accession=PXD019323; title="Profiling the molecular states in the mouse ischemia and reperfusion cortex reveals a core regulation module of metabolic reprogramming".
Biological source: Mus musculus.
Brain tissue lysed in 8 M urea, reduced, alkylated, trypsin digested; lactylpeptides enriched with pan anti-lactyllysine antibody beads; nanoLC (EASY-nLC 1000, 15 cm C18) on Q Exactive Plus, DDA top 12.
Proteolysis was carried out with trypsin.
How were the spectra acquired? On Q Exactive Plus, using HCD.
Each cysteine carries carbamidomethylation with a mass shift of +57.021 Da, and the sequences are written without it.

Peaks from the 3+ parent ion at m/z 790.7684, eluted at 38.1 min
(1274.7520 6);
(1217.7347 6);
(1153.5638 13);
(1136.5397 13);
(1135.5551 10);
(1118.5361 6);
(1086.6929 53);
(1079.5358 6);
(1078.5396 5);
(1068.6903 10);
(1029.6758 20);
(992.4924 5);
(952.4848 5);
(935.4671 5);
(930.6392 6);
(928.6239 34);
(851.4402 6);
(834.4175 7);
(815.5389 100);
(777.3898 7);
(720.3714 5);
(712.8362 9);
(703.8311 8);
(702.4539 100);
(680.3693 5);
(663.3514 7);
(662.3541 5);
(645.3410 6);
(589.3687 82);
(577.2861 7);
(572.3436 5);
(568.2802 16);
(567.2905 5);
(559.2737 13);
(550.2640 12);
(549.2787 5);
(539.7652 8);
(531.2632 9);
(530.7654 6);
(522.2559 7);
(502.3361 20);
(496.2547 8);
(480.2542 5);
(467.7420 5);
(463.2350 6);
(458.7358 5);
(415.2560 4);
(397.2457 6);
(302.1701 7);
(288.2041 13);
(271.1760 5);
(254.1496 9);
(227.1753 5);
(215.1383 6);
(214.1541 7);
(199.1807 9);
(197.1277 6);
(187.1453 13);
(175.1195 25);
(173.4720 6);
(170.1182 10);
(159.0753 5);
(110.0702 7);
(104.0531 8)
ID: QLTHSLGGGTGSGMGTLLISK[+86.0368]IR (confidence 90%)
Mods: hydroxyisobutyrylation on K21; Calculated mass: 2369.2737 Da; Matched intensity: 88%; Bonds covered: 16 of 22; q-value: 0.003
Labelled peaks: 175.1195 is y1, 288.2041 is y2, 502.3361 is y3, 589.3687 is y4, 702.4539 is y5, 815.5389 is y6, 928.6239 is y7, 1029.6758 is y8, 1086.6929 is y9, 1217.7347 is y10, 1274.7520 is y11, 480.2542 is b4, 567.2905 is b5, 680.3693 is b6, 851.4402 is b9, 952.4848 is b10, 1153.5638 is b13, 577.2861 is b13^2+, 271.1760 is y2-17, 572.3436 is y4-17, 1068.6903 is y9-18, 463.2350 is b4-17, 549.2787 is b5-18, 550.2640 is b5-17, 663.3514 is b6-17, 720.3714 is b7-17, 777.3898 is b8-17, 834.4175 is b9-17, 935.4671 is b10-17, 467.7420 is b10-18^2+, 992.4924 is b11-17, 496.2547 is b11-18^2+, 1078.5396 is b12-18, 539.7652 is b12-18^2+, 1135.5551 is b13-18, 1136.5397 is b13-17, 568.2802 is b13-18^2+, 712.8362 is b16-18^2+, 214.1541 is a2, 159.0753 is int. GT, 187.1453 is int. LT-28, 197.1277 is int. LT-18, 199.1807 is int. LL-28, 215.1383 is int. LT, 227.1753 is int. LL, 302.1701 is int. SK[+86.0368], 397.2457 is int. ISK[+86.0368]-18, 415.2560 is int. ISK[+86.0368], 104.0531 is M immonium, 110.0702 is H immonium, 1079.5358 is b12-18 isotope